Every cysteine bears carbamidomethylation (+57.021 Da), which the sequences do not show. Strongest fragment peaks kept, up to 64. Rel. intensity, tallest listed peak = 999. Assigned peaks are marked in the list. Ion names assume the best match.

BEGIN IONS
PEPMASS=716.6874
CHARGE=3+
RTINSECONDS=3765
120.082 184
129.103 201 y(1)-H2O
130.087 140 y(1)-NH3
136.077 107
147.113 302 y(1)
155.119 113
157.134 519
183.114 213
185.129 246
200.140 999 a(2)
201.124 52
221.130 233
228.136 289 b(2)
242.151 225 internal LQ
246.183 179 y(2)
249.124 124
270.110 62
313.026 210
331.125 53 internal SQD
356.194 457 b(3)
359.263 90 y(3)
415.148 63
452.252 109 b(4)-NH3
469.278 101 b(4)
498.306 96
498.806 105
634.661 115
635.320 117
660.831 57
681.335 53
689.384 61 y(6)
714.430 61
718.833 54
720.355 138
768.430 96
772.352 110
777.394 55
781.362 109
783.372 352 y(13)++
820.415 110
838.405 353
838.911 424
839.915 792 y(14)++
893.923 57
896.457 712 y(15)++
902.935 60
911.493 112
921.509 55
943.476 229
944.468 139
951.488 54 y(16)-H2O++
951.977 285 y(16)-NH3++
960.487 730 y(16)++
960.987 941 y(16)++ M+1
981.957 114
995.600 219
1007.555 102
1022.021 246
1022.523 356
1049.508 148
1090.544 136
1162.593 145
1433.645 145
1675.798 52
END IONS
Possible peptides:
1. NLQLLMDRVDEMSQDIVK picked at isotope +1 [good]
PTMs: none | Backbone bonds with an ion: 8 of 17 | Organism: Homo sapiens

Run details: Sample origin: Homo sapiens. The protease here was trypsin. The spectra were recorded with HCD fragmentation.